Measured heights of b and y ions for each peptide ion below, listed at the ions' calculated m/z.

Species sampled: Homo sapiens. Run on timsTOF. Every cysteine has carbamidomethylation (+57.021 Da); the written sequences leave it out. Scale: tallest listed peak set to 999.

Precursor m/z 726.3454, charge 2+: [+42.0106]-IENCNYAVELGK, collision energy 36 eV
```
(285.145, 220) "b2"
(317.218, 230) "y3"
(399.187, 85) "b3"
(446.261, 595) "y4"
(545.329, 999) "y5"
(559.218, 280) "b4"
(616.366, 347) "y6"
(673.261, 177) "b5"
(779.430, 563) "y7"
(836.324, 230) "b6"
(893.473, 418) "y8"
(907.361, 312) "b7"
(1053.503, 283) "y9"
(1167.546, 138) "y10"
(1296.589, 443) "y11"
```

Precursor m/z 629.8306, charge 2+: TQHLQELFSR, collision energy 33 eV
```
(367.172, 596) "b3"
(409.219, 504) "y3"
(480.257, 252) "b4"
(522.303, 571) "y4"
(608.315, 562) "b5"
(651.346, 294) "y5"
(737.358, 504) "b6"
(779.405, 999) "y6"
(892.489, 504) "y7"
(1029.548, 630) "y8"
(1084.542, 344) "b9"
```

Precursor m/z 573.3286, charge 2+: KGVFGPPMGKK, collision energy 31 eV
```
(285.192, 415) "b3"
(432.261, 148) "b4"
(560.323, 573) "y5"
(714.397, 505) "y7"
(861.465, 999) "y8"
(999.544, 272) "b10"
(1017.555, 392) "y10"
```

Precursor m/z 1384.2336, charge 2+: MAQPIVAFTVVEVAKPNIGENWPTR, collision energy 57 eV
```
(673.342, 999) "y5"
(859.406, 639) "y7"
(1183.585, 618) "y10"
(1286.681, 371) "b12"
(1311.680, 443) "y11"
(1385.750, 793) "b13"
(1610.828, 278) "y14"
```

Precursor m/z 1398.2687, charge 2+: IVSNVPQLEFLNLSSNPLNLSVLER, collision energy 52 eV
```
(304.162, 999) "y2"
(414.235, 742) "b4"
(417.246, 385) "y3"
(513.303, 532) "b5"
(603.346, 724) "y5"
(716.430, 339) "y6"
(738.414, 358) "b7"
(1040.610, 440) "y9"
(1240.694, 284) "b11"
(1328.717, 477) "y12"
(1467.821, 623) "b13"
```

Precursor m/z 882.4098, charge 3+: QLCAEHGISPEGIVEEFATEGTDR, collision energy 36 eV
```
(391.194, 645) "y3"
(402.181, 306) "b3"
(448.215, 999) "y4"
(448.709, 721) "y8²⁺"
(513.230, 514) "y9²⁺"
(577.258, 514) "y5"
(577.752, 481) "y10²⁺"
(602.260, 368) "b5"
(611.780, 490) "b11²⁺"
(627.286, 712) "y11²⁺"
(640.290, 976) "b12²⁺"
(678.305, 589) "y6"
(683.828, 292) "y12²⁺"
(696.832, 198) "b13²⁺"
(712.339, 424) "y13²⁺"
(739.319, 273) "b6"
(746.367, 434) "b14²⁺"
(749.342, 683) "y7"
(810.888, 415) "b15²⁺"
(825.386, 622) "y15²⁺"
(868.902, 391) "y16²⁺"
(875.409, 485) "b16²⁺"
(896.411, 881) "y8"
(909.425, 400) "b8"
(948.943, 344) "b17²⁺"
(953.955, 325) "y18²⁺"
(984.462, 448) "b18²⁺"
(996.457, 589) "b9"
(1022.485, 254) "y19²⁺"
(1025.453, 443) "y9"
(1034.986, 292) "b19²⁺"
(1093.510, 443) "b10"
(1099.507, 391) "b20²⁺"
(1128.018, 443) "b21²⁺"
(1154.496, 594) "y10"
(1178.542, 283) "b22²⁺"
(1202.540, 452) "y22²⁺"
(1222.552, 170) "b11"
(1253.564, 702) "y11"
(1279.574, 160) "b12"
(1366.649, 231) "y12"
(1392.658, 344) "b13"
(1491.726, 174) "b14"
```

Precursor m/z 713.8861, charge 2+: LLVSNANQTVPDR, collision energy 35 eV
```
(227.175, 224) "b2"
(290.146, 541) "y2"
(326.244, 240) "b3"
(387.199, 999) "y3"
(486.267, 269) "y4"
(587.315, 368) "y5"
(598.356, 147) "b6"
(712.399, 125) "b7"
(715.373, 195) "y6"
(829.416, 525) "y7"
(840.457, 189) "b8"
(900.453, 394) "y8"
(941.505, 330) "b9"
(1014.496, 160) "y9"
(1040.573, 474) "b10"
(1101.528, 208) "y10"
(1137.626, 118) "b11"
(1200.597, 429) "y11"
```

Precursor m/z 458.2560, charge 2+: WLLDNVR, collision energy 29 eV
```
(274.187, 120) "y2"
(300.171, 185) "b2"
(388.230, 217) "y3"
(413.255, 80) "b3"
(503.257, 322) "y4"
(616.341, 999) "y5"
(729.425, 748) "y6"
```

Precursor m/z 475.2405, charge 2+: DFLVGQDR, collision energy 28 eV
```
(263.103, 904) "b2"
(290.146, 76) "y2"
(376.187, 133) "b3"
(418.204, 119) "y3"
(475.226, 670) "y4"
(475.255, 95) "b4"
(532.277, 65) "b5"
(574.294, 999) "y5"
(660.335, 78) "b6"
(687.378, 832) "y6"
(775.362, 155) "b7"
```

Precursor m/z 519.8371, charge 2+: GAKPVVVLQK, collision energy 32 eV
```
(257.161, 749) "b3"
(354.214, 749) "b4"
(388.255, 639) "y3"
(453.282, 478) "b5"
(487.324, 242) "y4"
(552.350, 382) "b6"
(586.392, 845) "y5"
(651.419, 595) "b7"
(685.461, 668) "y6"
(764.503, 536) "b8"
(782.513, 999) "y7"
(892.561, 323) "b9"
```

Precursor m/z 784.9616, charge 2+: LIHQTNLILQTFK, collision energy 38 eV
```
(294.181, 275) "y2"
(364.234, 999) "b3"
(395.229, 322) "y3"
(492.293, 523) "b4"
(523.287, 840) "y4"
(593.341, 634) "b5"
(636.372, 444) "y5"
(707.383, 476) "b6"
(749.456, 222) "y6"
(820.468, 486) "b7"
(862.540, 476) "y7"
(933.552, 703) "b8"
(976.583, 307) "y8"
(1046.636, 396) "b9"
(1077.630, 587) "y9"
(1174.694, 222) "b10"
(1205.689, 507) "y10"
(1275.742, 491) "b11"
```

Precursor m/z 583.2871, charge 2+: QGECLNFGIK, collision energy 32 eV
```
(260.197, 340) "y2"
(315.130, 220) "b3"
(317.218, 120) "y3"
(464.287, 92) "y4"
(475.161, 212) "b4"
(578.330, 999) "y5"
(691.414, 131) "y6"
(702.288, 170) "b6"
(851.444, 280) "y7"
(980.487, 125) "y8"
(1019.461, 141) "b9"
(1037.508, 128) "y9"
```

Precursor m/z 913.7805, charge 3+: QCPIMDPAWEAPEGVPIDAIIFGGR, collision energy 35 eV
```
(289.162, 871) "y3"
(436.230, 361) "y4"
(499.233, 333) "b4"
(529.803, 999) "y10²⁺"
(549.314, 128) "y5"
(579.338, 621) "y11²⁺"
(630.274, 416) "b5"
(662.398, 394) "y6"
(720.896, 677) "y14²⁺"
(733.436, 205) "y7"
(745.301, 383) "b6"
(756.414, 389) "y15²⁺"
(820.936, 522) "y16²⁺"
(842.354, 511) "b7"
(848.462, 166) "y8"
(913.391, 588) "b8"
(949.494, 200) "y18²⁺"
(1058.599, 999) "y10"
(1099.470, 266) "b9"
(1157.668, 472) "y11"
(1214.689, 161) "y12"
(1228.513, 289) "b10"
(1299.550, 216) "b11"
(1343.732, 405) "y13"
(1440.785, 161) "y14"
(1511.822, 222) "y15"
(1681.735, 205) "b15"
```

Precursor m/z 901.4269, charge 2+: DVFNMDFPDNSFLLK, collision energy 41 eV
```
(215.103, 247) "b2"
(260.197, 174) "y2"
(362.171, 195) "b3"
(373.281, 219) "y3"
(476.214, 445) "b4"
(520.349, 333) "y4"
(607.254, 554) "b5"
(607.381, 100) "y5"
(721.424, 183) "y6"
(722.281, 224) "b6"
(836.451, 105) "y7"
(869.350, 442) "b7"
(933.504, 999) "y8"
(1080.572, 307) "y9"
(1195.599, 366) "y10"
(1282.505, 86) "b11"
(1326.640, 83) "y11"
(1440.683, 86) "y12"
(1587.751, 228) "y13"
```